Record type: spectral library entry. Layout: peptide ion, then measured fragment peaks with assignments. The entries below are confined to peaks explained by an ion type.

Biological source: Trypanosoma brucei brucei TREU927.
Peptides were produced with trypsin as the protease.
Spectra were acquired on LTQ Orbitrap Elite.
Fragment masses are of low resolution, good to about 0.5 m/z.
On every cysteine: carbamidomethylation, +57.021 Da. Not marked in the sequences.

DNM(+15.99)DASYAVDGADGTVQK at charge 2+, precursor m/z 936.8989
890.4 , 100 <y9>
1060.6 , 75 <y11>
989.6 , 55 <y10>
775.5 , 54 <y8>
1223.7 , 45 <y12>
1310.7 , 44 <y13>
884.4 , 24 <b8>
983.4 , 19 <b9>
647.4 , 18 <y6>
532.4 , 17 <y5>
965.5 , 16 <b9-H2O>
866.3 , 15 <b8-H2O>
796.3 , 14 <b7-NH3>
813.3 , 12 <b7>
822.5 , 12 <y16++>
1226.6 , 11 <b12>
563.3 , 11 <b5>
650.3 , 11 <b6>
795.2 , 10 <b7-H2O>
1381.8 , 9 <y14>
1208.5 , 8 <b12-H2O>
1061.6 , 8 <y11 isotope>
718.4 , 8 <y7>
632.3 , 8 <b6-H2O>
492.1 , 7 <b4>
1224.6 , 7 <y12 isotope>
377.1 , 7 <b3>
1496.8 , 6 <y15>
1341.6 , 6 <b13>
1098.5 , 6 <b10>
546.3 , 5 <b5-NH3>
1598.8 , 5 <b16>
1042.6 , 5 <y11-H2O>
1080.5 , 5 <b10-H2O>
ID confidence: high, 99%